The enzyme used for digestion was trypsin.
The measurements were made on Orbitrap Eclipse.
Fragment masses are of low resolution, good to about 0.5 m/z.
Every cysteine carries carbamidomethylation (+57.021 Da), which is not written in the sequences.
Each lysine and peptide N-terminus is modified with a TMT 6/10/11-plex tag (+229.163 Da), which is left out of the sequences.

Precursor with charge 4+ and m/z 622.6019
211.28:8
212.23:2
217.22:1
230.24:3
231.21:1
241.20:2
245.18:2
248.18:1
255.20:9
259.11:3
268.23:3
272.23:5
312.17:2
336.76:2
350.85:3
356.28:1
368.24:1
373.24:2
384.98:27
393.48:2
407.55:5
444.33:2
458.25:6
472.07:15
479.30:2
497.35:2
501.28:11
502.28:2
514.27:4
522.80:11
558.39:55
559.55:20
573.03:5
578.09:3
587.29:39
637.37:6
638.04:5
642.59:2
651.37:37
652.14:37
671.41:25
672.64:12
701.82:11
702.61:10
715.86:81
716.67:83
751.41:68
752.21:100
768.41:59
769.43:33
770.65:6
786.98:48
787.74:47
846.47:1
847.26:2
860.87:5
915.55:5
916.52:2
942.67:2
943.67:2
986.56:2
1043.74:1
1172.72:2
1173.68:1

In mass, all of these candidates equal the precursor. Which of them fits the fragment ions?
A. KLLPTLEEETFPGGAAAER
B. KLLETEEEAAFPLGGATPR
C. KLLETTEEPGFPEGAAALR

Candidate B: KLLETEEEAAFPLGGATPR.

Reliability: high, 99%
Peak assignments:
| m/z | ion |
|---|---|
| 715.86 | b(8)++ |
| 751.41 | b(9)++ |
| 768.41 | y(8) |
| 558.39 | y(6) |
| 786.98 | b(10)++ |
| 587.29 | b(1) or b(6)++ |
| 651.37 | b(7)++ |
| 769.43 | y(8) isotope |
| 384.98 | y(8)++ |
| 671.41 | y(7) |
| 559.55 | y(6) isotope |
| 472.07 | b(4)++ |
| 501.28 | y(5) |
| 522.80 | b(5)++ |
| 255.20 | y(2)-NH3 |
| 458.25 | y(9)++ |
| 915.55 | y(9) |
| 407.55 | b(3)++ |
| 272.23 | y(2) |
| 350.85 | b(2)++ |
| 916.52 | y(9) isotope |
| 502.28 | y(5) isotope |
| 942.67 | b(4) |
| 1172.72 | b(6) |
| 986.56 | y(10) |
| 373.24 | y(3) |
| 1173.68 | b(6) isotope |
| 1043.74 | b(5) |